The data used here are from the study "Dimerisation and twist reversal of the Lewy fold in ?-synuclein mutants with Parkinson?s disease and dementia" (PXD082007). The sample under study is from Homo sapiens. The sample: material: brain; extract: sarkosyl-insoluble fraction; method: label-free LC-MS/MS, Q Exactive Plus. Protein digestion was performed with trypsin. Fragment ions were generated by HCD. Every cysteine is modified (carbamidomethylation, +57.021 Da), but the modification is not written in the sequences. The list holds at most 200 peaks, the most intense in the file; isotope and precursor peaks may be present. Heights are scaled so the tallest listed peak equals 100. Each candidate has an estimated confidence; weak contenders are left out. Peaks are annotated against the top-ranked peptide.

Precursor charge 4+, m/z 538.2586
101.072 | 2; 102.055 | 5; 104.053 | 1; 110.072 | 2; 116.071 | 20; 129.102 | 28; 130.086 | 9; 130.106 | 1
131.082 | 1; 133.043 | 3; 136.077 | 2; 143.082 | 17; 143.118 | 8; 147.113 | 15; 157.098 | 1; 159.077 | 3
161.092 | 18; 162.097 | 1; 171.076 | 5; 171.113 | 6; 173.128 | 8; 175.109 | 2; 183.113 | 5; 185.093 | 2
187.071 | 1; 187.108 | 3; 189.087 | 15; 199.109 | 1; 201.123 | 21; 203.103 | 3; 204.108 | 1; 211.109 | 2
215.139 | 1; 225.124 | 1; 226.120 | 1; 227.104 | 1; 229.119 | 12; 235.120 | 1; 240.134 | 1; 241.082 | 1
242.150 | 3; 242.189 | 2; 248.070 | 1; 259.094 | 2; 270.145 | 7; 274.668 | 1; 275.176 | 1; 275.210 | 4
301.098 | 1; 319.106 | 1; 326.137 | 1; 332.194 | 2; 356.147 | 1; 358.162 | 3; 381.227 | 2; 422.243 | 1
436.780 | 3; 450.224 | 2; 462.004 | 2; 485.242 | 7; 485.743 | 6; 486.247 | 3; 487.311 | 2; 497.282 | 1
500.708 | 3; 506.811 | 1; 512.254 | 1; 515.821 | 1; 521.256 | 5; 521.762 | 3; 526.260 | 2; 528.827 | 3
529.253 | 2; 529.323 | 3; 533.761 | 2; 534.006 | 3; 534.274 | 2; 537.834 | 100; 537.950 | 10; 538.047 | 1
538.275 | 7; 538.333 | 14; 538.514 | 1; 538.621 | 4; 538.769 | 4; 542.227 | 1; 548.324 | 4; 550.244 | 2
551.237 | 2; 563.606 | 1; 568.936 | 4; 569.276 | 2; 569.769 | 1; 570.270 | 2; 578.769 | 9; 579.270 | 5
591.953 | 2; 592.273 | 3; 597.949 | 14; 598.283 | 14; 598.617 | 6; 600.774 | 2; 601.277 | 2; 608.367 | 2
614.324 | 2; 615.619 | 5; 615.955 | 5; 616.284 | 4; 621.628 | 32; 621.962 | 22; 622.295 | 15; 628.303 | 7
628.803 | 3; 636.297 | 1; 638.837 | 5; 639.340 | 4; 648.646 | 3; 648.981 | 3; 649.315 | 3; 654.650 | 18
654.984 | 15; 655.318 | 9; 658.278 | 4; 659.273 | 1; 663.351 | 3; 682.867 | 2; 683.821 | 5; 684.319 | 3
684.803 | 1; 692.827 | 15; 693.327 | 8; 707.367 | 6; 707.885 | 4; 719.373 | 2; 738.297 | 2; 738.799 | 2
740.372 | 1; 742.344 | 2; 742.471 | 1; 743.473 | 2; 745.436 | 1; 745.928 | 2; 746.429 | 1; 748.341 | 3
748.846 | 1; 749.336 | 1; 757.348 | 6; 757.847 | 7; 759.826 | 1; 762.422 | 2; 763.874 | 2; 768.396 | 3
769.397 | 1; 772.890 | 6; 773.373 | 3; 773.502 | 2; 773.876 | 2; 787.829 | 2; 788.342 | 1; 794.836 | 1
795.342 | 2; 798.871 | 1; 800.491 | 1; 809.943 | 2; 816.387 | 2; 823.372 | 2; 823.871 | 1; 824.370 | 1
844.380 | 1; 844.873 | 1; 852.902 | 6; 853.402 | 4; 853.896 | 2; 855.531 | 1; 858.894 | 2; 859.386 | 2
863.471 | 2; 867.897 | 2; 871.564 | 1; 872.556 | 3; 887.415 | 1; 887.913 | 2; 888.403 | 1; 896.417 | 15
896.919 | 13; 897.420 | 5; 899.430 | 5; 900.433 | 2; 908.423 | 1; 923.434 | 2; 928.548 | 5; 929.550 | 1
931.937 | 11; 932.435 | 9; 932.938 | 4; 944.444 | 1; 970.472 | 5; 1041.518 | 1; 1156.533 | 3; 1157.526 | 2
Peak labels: 101.072 Q immonium, 102.055 E immonium, 104.053 M immonium, 110.072 H immonium, 129.102 y1-H2O, 130.086 y1-NH3, 130.106 y1-H2O+i, 133.043 C(cam) immonium, 147.113 y1, 161.092 a2, 162.097 a2+i, 171.076 b2-H2O, 189.087 b2, 270.145 b3-H2O, 274.668 y4(2+), 275.210 y2, 301.098 ASC-H2O internal, 319.106 ASC internal, 533.761 parent-H2O(4+), 534.006 parent-NH3(4+), 548.324 y4, 568.936 y13(3+), 569.276 y13(3+)+i, 597.949 y14(3+), 598.283 y14(3+)+i, 598.617 y14(3+)+2i, 621.628 y15(3+), 621.962 y15(3+)+i, 622.295 y15(3+)+2i, 638.837 y10(2+), 639.340 y10(2+)+i, 654.650 y16(3+), 654.984 y16(3+)+i, 655.318 y16(3+)+2i, 663.351 y5, 707.367 y11(2+), 762.422 y6, 772.890 y12(2+), 852.902 y13(2+), 853.402 y13(2+)+i, 863.471 y7, 887.415 y14-H2O(2+), 887.913 y14-NH3(2+), 896.417 y14(2+), 896.919 y14(2+)+i, 897.420 y14(2+)+2i, 923.434 y15-NH3(2+), 931.937 y15(2+), 932.435 y15(2+)+i, 932.938 y15(2+)+2i
Sequences that fit:
#1 STVASCMHRQETVDCLKK, firm, 99%
Modifications: only the fixed ones; Elemental formula: C86H148N28O30S3; Calculated mass: 2149.0078 Da; Precursor error: -1.2 ppm; Intensity explained: 41%; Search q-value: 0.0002; Protein match: Calcium/calmodulin-dependent protein kinase type II subunit alpha (CAMK2A, Q9UQM7); Protein's organism: Homo sapiens; Order not shown by the fragments: S1-T2, R9-E11, C15-L16